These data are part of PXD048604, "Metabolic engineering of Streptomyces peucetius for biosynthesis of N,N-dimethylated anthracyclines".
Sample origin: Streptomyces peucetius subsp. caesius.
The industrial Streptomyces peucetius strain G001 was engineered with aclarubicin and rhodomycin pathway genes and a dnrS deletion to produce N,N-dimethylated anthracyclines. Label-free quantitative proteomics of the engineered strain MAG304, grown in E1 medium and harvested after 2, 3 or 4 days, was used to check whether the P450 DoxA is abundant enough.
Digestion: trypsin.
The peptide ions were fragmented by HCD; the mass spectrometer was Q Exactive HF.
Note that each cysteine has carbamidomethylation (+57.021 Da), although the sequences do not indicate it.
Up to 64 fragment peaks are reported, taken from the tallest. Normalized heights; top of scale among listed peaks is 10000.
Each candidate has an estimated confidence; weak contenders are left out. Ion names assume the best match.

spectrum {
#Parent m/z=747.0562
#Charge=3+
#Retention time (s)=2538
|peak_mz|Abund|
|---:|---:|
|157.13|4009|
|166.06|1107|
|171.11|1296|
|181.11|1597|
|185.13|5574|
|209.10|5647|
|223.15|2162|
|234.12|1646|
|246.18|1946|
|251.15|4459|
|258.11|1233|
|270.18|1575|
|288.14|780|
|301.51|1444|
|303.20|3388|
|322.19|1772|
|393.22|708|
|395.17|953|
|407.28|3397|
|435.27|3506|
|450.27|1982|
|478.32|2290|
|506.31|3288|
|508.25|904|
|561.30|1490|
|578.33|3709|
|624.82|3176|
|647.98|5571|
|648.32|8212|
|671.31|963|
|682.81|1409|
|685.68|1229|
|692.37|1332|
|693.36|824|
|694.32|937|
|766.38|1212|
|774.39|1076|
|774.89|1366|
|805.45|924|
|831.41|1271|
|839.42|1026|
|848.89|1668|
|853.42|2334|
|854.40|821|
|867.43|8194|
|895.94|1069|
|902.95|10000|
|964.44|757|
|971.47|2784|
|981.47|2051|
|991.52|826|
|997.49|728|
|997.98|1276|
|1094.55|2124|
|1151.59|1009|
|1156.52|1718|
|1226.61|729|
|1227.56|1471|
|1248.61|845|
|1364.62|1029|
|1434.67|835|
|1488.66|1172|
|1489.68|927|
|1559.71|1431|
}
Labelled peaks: 157.13 -> a2; 181.11 -> internal HA-28; 185.13 -> b2; 209.10 -> internal HA; 223.15 -> internal LH-28; 246.18 -> y2; 251.15 -> internal LH; 258.11 -> internal AGE; 303.20 -> y3; 322.19 -> internal LHA; 395.17 -> internal HAGE; 407.28 -> a4; 435.27 -> b4; 450.27 -> y4; 478.32 -> a5; 506.31 -> b5; 561.30 -> y5-17; 578.33 -> y5; 624.82 -> y11^2; 647.98 -> y18^3; 648.32 -> y18^3 13C; 685.68 -> y19^3; 692.37 -> b7; 693.36 -> y6; 774.39 -> y14^2; 774.89 -> y14^2 13C; 805.45 -> b8; 831.41 -> b16^2; 867.43 -> y16^2; 902.95 -> y17^2; 971.47 -> y18^2; 991.52 -> b10; 997.49 -> b19^2; 1248.61 -> y11; 1434.67 -> y13
Call: ALLHAGEIADQAREADQFGVK - very high, 99%
PTMs: none
Bond coverage: 12 of 20
Protein: Dihydrolipoyl dehydrogenase (lpdA, A0ABY6I409)
Position in protein: 56-76
Protein's organism: Streptomyces peucetius
Precursor neutral mass: 2238.147 Da